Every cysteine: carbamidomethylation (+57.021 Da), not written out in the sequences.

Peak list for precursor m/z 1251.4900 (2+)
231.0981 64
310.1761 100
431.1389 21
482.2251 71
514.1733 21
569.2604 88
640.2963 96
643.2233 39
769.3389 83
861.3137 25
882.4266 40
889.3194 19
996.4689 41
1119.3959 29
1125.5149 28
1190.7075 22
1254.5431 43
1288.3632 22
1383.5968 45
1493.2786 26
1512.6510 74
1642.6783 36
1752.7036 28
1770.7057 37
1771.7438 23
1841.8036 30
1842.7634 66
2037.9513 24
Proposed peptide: TEGDEEAEEEQ(deam)EENLEASGDYK (very strong)
Modified residues: deamidation on Q11 | Formula: C100H148N24O51 | Mass error: -2.8 ppm | Explained intensity: 78% | Protein match: X-ray repair cross-complementing protein 6 (XRCC6, P12956) | Protein positions: 10-31 | Measured neutral mass: 2500.965 Da | Order not shown by the fragments: T1-E2, G3-A7, G19-D20, Y21-K22
Fragment matches: 231.0981 = b2 | 310.1761 = y2 | 431.1389 = int EGDE | 482.2251 = y4 | 514.1733 = b5-H2O | 569.2604 = y5 | 640.2963 = y6 | 643.2233 = b6-H2O | 769.3389 = y7 | 861.3137 = b8 | 882.4266 = y8 | 996.4689 = y9 | 1119.3959 = b10 | 1125.5149 = y10 | 1254.5431 = y11 | 1383.5968 = y12 | 1512.6510 = y13 | 1752.7036 = y15-H2O | 1770.7057 = y15

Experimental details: Species sampled: Homo sapiens. For digestion, trypsin was used. Precursor fragmentation: HCD.